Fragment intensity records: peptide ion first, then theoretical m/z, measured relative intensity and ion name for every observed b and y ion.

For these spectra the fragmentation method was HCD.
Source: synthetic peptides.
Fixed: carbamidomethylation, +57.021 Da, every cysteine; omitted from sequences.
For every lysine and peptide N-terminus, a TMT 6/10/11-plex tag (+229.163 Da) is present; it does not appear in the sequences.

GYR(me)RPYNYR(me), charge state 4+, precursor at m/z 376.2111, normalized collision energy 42
mz 189.1346, y 100, ion y1
mz 352.1979, y 49, ion y2
mz 287.1917, y 40, ion b1
mz 310.6895, y 38, ion b3++
mz 726.3569, y 31, ion y5
mz 466.2408, y 30, ion y3
mz 629.3042, y 21, ion y4
mz 450.2550, y 15, ion b2
mz 441.7327, y 10, ion y6++
mz 518.7981, y 6, ion b6++

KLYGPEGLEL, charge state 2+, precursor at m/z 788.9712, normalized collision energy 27
mz 723.4238, y 100, ion b9++
mz 658.9026, y 56, ion b8++
mz 573.8498, y 27, ion b6++
mz 602.3605, y 23, ion b7++
mz 863.5755, y 9, ion b3
mz 587.4281, y 6, ion b1
mz 700.5121, y 6, ion b2
mz 657.3454, y 5, ion y6
mz 714.3668, y 5, ion y7
mz 920.5970, y 5, ion b4
mz 1146.6923, y 3, ion b6
mz 261.1445, y 2, ion y2
mz 877.4302, y 2, ion y8
mz 1203.7137, y 2, ion b7
mz 1316.7979, y 2, ion b8

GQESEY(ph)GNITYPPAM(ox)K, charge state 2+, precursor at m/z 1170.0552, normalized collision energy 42
mz 544.2928, y 100, ion b3
mz 376.2757, y 79, ion y1
mz 760.3675, y 78, ion b5
mz 415.2502, y 68, ion b2
mz 1174.4615, y 60, ion b8
mz 631.3249, y 57, ion b4
mz 287.1917, y 51, ion b1
mz 788.4538, y 34, ion y5
mz 1003.3971, y 22, ion b6
mz 1060.4186, y 17, ion b7
mz 1287.5455, y 17, ion b9
mz 691.4010, y 6, ion y4

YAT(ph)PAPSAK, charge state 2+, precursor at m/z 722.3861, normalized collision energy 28
mz 799.4875, y 100, ion y6
mz 631.3976, y 25, ion y4
mz 645.2847, y 11, ion b3
mz 464.2707, y 8, ion b2
mz 813.3745, y 8, ion b5
mz 393.2336, y 7, ion b1
mz 376.2757, y 5, ion y1
mz 447.3128, y 2, ion y2
mz 702.4348, y 2, ion y5
mz 1051.5387, y 1, ion y8

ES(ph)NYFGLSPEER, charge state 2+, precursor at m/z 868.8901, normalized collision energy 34
mz 175.1190, y 100, ion y1
mz 304.1616, y 99, ion y2
mz 359.2128, y 66, ion b1
mz 530.2569, y 50, ion y4
mz 787.3945, y 34, ion y7
mz 617.2889, y 29, ion y5
mz 934.4629, y 25, ion y8
mz 1211.5691, y 25, ion y10
mz 1097.5262, y 16, ion y9
mz 730.3730, y 11, ion y6
mz 950.3858, y 8, ion b5
mz 803.3174, y 7, ion b4
mz 1007.4073, y 7, ion b6
mz 526.2112, y 4, ion b2

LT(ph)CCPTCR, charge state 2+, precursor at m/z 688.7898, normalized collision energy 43
mz 175.1190, y 100, ion y1
mz 343.2543, y 71, ion b1
mz 533.2501, y 57, ion y4
mz 853.3113, y 38, ion y6
mz 335.1496, y 21, ion y2
mz 693.2807, y 19, ion y5
mz 524.2683, y 5, ion b2

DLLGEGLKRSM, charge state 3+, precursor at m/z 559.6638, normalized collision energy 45
mz 345.1971, y 100, ion b1
mz 458.2812, y 64, ion b2
mz 628.3867, y 36, ion b4
mz 571.3653, y 27, ion b3
mz 150.0583, y 22, ion y1
mz 460.7811, y 21, ion y6++
mz 666.8972, y 19, ion y10++
mz 814.4508, y 18, ion b6
mz 757.4293, y 15, ion b5
mz 610.3552, y 9, ion y9++
mz 237.0903, y 7, ion y2
mz 553.8131, y 7, ion y8++
mz 1106.6189, y 7, ion y8
mz 393.1915, y 6, ion y3
mz 642.9000, y 6, ion b8++
mz 920.5549, y 3, ion y6
mz 525.3024, y 2, ion y7++
mz 1049.5975, y 2, ion y7
mz 1219.7030, y 2, ion y9

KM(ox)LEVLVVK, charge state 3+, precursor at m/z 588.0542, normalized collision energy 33
mz 594.8749, y 100, ion b6++
mz 475.3441, y 79, ion y2
mz 574.4125, y 77, ion y3
mz 488.7987, y 73, ion b4++
mz 538.3329, y 65, ion b5++
mz 644.4092, y 55, ion b7++
mz 687.4966, y 55, ion y4
mz 376.2757, y 53, ion y1
mz 786.5651, y 26, ion y5
mz 693.9434, y 14, ion b8++
mz 915.6076, y 12, ion y6
mz 424.2774, y 11, ion b3++
mz 367.7354, y 10, ion b2++
mz 294.2177, y 5, ion b1++
mz 1028.6917, y 5, ion y7

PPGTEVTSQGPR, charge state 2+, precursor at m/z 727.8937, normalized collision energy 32
mz 1128.5643, y 100, ion y11
mz 711.3875, y 43, ion b5
mz 744.3999, y 36, ion y7
mz 1126.5941, y 24, ion b9
mz 810.4559, y 23, ion b6
mz 911.5035, y 23, ion b7
mz 327.2230, y 22, ion b1
mz 329.1932, y 19, ion y3
mz 175.1190, y 18, ion y1
mz 1183.6156, y 18, ion b10
mz 1031.5116, y 15, ion y10
mz 998.5356, y 14, ion b8
mz 272.1717, y 13, ion y2
mz 645.3315, y 11, ion y6
mz 544.2838, y 9, ion y5
mz 582.3448, y 9, ion b4
mz 873.4424, y 9, ion y8
mz 1280.6685, y 9, ion b11
mz 457.2518, y 8, ion y4
mz 481.2972, y 8, ion b3
mz 974.4902, y 7, ion y9
mz 564.7858, y 6, ion y11++

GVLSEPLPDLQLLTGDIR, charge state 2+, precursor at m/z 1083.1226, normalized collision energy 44
mz 288.2030, y 100, ion y2
mz 386.2601, y 58, ion b2
mz 287.1917, y 54, ion b1
mz 175.1190, y 37, ion y1
mz 499.3441, y 36, ion b3
mz 715.4188, y 32, ion b5
mz 586.3762, y 28, ion b4
mz 1028.6099, y 21, ion y9
mz 812.4716, y 12, ion b6
mz 925.5556, y 12, ion b7
mz 1450.8264, y 6, ion y13
mz 1137.6353, y 5, ion b9
mz 1240.6896, y 5, ion y11
mz 561.2991, y 3, ion y5
mz 674.3832, y 3, ion y6
mz 787.4672, y 3, ion y7
mz 460.2514, y 2, ion y4
mz 915.5258, y 2, ion y8
mz 403.2299, y 1, ion y3
mz 1143.6368, y 1, ion y10
mz 1250.7194, y 1, ion b10

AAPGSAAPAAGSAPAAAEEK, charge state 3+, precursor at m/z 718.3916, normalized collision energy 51
mz 372.2444, y 100, ion b2
mz 684.3878, y 71, ion b6
mz 301.2073, y 62, ion b1
mz 613.3507, y 60, ion b5
mz 755.4249, y 57, ion b7
mz 376.2757, y 40, ion y1
mz 505.3183, y 23, ion y2
mz 526.3187, y 18, ion b4
mz 705.3980, y 13, ion y4
mz 634.3609, y 11, ion y3
mz 776.4351, y 10, ion y5
mz 944.5250, y 6, ion y7
mz 847.4723, y 5, ion y6
mz 469.2972, y 2, ion b3
mz 923.5148, y 2, ion b9

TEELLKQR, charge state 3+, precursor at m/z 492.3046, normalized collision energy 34
mz 443.8054, y 100, ion y5++
mz 586.8682, y 89, ion b6++
mz 175.1190, y 76, ion y1
mz 589.3031, y 73, ion b3
mz 650.8975, y 69, ion b7++
mz 508.3267, y 45, ion y6++
mz 702.3871, y 37, ion b4
mz 460.2605, y 32, ion b2
mz 572.8480, y 25, ion y7++
mz 331.2179, y 11, ion b1
mz 387.2634, y 10, ion y4++
mz 303.1775, y 6, ion y2
mz 330.7213, y 6, ion y3++
mz 815.4712, y 6, ion b5